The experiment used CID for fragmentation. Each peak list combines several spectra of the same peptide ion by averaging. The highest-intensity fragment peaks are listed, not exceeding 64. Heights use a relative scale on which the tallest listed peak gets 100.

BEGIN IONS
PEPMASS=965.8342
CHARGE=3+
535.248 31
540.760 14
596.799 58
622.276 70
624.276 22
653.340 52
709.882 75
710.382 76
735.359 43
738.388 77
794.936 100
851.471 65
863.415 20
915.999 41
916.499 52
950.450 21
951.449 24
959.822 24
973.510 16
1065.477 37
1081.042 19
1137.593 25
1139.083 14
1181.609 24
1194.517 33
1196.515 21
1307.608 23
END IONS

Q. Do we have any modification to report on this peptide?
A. Yes, it carries carbamidomethylation on C24.

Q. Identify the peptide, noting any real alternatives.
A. RGDSHLAVDQLLLGLLEDSQISDC[Carbamidomethyl]LK [99%]

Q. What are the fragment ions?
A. {"b15(2+)": 794.936, "b14(2+)": 738.388, "b13(2+) M+1": 710.382, "b13(2+)": 709.882, "y5": 622.276, "b16(2+)": 851.471, "b11(2+)": 596.799, "b17(2+) M+1": 916.499, "b12(2+)": 653.340, "y6": 735.359, "b17(2+)": 915.999, "y9": 1065.477, "y10": 1194.517, "y4": 535.248, "b21(2+)": 1137.593, "precursor-H2O(3+)": 959.822, "b9": 951.449, "y11": 1307.608, "y8": 950.450, "y7": 863.415, "b20(2+)": 1081.042, "b18(2+)": 973.510}